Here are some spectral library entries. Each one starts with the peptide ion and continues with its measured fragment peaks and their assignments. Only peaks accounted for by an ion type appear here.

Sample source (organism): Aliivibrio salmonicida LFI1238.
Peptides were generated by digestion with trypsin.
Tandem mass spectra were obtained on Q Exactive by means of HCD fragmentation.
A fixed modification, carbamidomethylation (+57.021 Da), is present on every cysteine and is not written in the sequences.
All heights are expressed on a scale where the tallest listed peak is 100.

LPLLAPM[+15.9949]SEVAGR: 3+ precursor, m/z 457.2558
102.055 → 31 <imm(E)>
158.092 → 19 <y1-NH3>
175.119 → 41 <y1>
183.149 → 57 <a2>
189.087 → 9 <internal-SE-CO>
199.071 → 11 <internal-SE-H2O>
199.180 → 14 <internal-LL-CO>
211.144 → 59 <b2>
215.114 → 14 <y2-NH3>
217.082 → 21 <internal-SE>
227.175 → 12 <internal-LL>
232.140 → 21 <y2>
245.095 → 18 <internal-PM[+15.9949]>
282.181 → 9 <internal-LAP>
286.151 → 14 <y3-NH3>
303.177 → 68 <y3>
324.228 → 41 <b3>
395.265 → 56 <internal-PLLA>
399.708 → 14 <y8-CH4SO²⁺>
402.245 → 100 <y4>
422.702 → 17 <y8-H2O²⁺>
431.708 → 15 <y8²⁺>
437.312 → 13 <b4>
480.354 → 17 <a5>
508.349 → 83 <b5>
513.278 → 9 <y5-H2O>
531.288 → 22 <y5>
600.309 → 10 <y6-H2O>
618.320 → 73 <y6>
798.409 → 8 <y8-CH4SO>
Conf.: 0.99

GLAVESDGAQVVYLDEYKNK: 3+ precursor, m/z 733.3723
171.113 → 100 <b2>
200.139 → 9 <internal-QV-CO>
201.123 → 12 <internal-VE-CO>
203.066 → 8 <internal-SD>
228.134 → 10 <internal-QV>
229.118 → 14 <internal-VE>
242.150 → 89 <b3>
257.124 → 10 <internal-GAQ>
261.156 → 19 <y2>
313.223 → 12 <a4>
331.125 → 8 <internal-SDGA>
341.218 → 8 <b4>
389.250 → 12 <y3>
552.314 → 15 <y4>
681.357 → 13 <y5>
796.383 → 21 <y6>
909.468 → 18 <y7>
1072.531 → 44 <y8>
1171.598 → 35 <y9>
1270.667 → 18 <y10>
1398.729 → 10 <y11>
Conf.: 0.99

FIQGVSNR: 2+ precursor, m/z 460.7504
72.081 → 39 <imm(V)>
84.045 → 14 <imm(Q-NH3)>
86.097 → 100 <imm(L/I)>
101.071 → 27 <imm(Q)>
112.087 → 4 <imm(R-NH3)>
120.081 → 75 <imm(F)>
158.092 → 6 <y1-NH3>
175.119 → 16 <y1>
186.087 → 3 <internal-QG>
233.165 → 77 <a2>
261.159 → 9 <b2>
289.162 → 4 <y2>
321.670 → 18 <y6-H2O²⁺>
359.167 → 3 <y3-NH3>
376.194 → 13 <y3>
475.262 → 4 <y4>
532.284 → 24 <y5>
643.315 → 5 <y6-NH3>
660.342 → 23 <y6>
Conf.: 0.99